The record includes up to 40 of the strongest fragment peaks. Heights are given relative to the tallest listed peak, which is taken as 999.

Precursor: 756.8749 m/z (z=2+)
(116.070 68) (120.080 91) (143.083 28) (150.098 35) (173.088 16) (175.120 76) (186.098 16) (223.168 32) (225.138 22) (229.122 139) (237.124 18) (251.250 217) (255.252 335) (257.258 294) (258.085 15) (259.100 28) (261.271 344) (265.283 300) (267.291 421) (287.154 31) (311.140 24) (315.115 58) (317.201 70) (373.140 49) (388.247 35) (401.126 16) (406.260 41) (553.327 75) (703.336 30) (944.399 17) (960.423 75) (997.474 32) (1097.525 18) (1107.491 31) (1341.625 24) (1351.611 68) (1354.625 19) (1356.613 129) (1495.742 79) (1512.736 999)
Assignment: (tmtpro)-TFPC(cam)GEEAAAR
Conf.: very likely, 90%
Calculated monoisotopic mass: 1511.7363 Da | Bonds covered: 4 of 10 | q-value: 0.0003 | Precursor neutral mass: 1511.735 Da | Order taken from the database: P3-C4, G5-A10
Peak annotations: 120.080 [imm. F] | 175.120 [y1] | 406.260 [b1] | 553.327 [b2] | 703.336 [y7] | 960.423 [y9] | 1107.491 [y10] | 1512.736 [parent]

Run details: The material is from Cricetulus griseus. Recorded for this sample: run type: fraction series; strain: CHO-K1 GS; material: cells; extract: tryptic peptides, high pH reversed-phase fraction; fraction: fraction 2. Protein digestion was performed with trypsin. Which instrument? timsTOF Pro.